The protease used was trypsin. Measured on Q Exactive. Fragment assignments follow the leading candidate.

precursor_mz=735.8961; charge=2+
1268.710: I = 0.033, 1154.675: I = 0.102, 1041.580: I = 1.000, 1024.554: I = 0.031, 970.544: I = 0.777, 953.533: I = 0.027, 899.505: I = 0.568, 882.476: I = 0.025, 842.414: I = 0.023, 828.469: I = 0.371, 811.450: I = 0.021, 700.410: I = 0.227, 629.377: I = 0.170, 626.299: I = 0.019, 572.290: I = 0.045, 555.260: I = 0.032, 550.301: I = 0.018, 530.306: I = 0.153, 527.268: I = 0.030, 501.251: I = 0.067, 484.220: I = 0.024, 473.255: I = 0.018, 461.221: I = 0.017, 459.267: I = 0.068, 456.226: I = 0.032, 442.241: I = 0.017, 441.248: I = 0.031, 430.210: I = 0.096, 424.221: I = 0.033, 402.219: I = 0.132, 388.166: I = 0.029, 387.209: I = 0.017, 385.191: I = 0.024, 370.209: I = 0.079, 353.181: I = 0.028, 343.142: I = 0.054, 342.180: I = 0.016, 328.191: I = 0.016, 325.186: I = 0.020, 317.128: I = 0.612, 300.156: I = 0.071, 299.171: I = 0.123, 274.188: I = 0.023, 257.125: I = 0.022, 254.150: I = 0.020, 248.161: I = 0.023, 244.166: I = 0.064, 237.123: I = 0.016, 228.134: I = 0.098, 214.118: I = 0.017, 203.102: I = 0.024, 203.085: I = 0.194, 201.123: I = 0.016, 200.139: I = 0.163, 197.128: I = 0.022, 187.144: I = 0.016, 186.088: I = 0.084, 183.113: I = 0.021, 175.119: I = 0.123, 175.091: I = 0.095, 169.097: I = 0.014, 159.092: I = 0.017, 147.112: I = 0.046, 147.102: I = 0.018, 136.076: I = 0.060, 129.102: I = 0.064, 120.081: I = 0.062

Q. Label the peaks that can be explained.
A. 175.091 a2 | 175.119 y1 | 186.088 int(AN) | 200.139 int(NI-CO) | 203.085 b2 | 214.118 int(AAA) | 228.134 int(NI) | 257.125 int(ANA) | 274.188 y2 | 299.171 int(ANI) | 317.128 b3 | 342.180 int(AAAQ) | 370.209 int(ANIA) | 402.219 a4 | 430.210 b4 | 442.241 y4-NH3 | 459.267 y4 | 473.255 a5 | 484.220 b5-NH3 | 501.251 b5 | 530.306 y5 | 555.260 b6-NH3 | 572.290 b6 | 626.299 b7-NH3 | 629.377 y6 | 700.410 y7 | 811.450 y8-NH3 | 828.469 y8 | 842.414 b9 | 882.476 y9-NH3 | 899.505 y9 | 970.544 y10 | 1024.554 y11-NH3 | 1041.580 y11 | 1154.675 y12 | 1268.710 y13

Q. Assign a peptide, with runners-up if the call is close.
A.
1. MANIAAAQAVANAVR: confident

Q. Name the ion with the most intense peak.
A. For m/z 1041.580, the assignment is y11: the last 11 residues (AAAQAVANAVR), charge 1+.

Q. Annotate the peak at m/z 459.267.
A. The identity of the m/z 459.267 peak is y4: the last 4 residues (NAVR), charge 1+.

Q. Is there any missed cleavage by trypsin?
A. None present.